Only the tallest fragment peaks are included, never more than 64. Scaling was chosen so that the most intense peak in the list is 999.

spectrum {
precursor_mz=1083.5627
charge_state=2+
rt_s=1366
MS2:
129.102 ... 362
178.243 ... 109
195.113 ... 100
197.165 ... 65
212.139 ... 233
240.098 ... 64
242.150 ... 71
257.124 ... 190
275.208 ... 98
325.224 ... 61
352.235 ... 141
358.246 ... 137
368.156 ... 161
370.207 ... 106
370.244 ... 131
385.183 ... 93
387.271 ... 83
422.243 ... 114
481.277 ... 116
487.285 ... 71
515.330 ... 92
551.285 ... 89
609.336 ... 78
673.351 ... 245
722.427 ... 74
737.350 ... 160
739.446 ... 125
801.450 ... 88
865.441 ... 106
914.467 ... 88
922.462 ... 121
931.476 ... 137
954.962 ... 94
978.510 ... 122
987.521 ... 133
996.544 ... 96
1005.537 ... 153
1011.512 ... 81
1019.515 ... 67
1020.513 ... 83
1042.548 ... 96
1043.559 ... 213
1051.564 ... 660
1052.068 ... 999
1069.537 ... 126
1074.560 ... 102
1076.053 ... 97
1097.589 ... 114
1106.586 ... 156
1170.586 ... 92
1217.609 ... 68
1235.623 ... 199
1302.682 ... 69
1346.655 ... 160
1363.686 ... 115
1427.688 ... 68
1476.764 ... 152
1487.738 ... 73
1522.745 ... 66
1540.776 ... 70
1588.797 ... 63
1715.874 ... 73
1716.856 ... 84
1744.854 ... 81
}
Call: LVIIGNEFDM(+15.99)AHALKTSYK
How sure: low
Neutral mass: 2165.111 Da
Ions assigned:
1052.068,prec-CH4SO(2+) iso1
1051.564,prec-CH4SO(2+)
129.102,y1-H2O
739.446,b7
1074.560,prec-H2O(2+)
609.336,y5-NH3
1540.776,b14
1427.688,b13
1522.745,b14-H2O

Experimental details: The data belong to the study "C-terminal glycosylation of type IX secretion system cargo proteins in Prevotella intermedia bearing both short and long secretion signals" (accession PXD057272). This sample is of Prevotella intermedia ATCC 25611 = DSM 20706 origin. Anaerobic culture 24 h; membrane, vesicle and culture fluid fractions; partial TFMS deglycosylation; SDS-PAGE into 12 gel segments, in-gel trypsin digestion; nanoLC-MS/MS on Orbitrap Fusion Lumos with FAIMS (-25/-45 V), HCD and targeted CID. Experimental condition: strain: ATCC 25611; medium: brain-heart infusion and tryptic soy broth with hemin, vitamin K and cysteine; time: 24 h growth. Proteolytic enzyme: trypsin. Mass spectrometer: Orbitrap Fusion Lumos.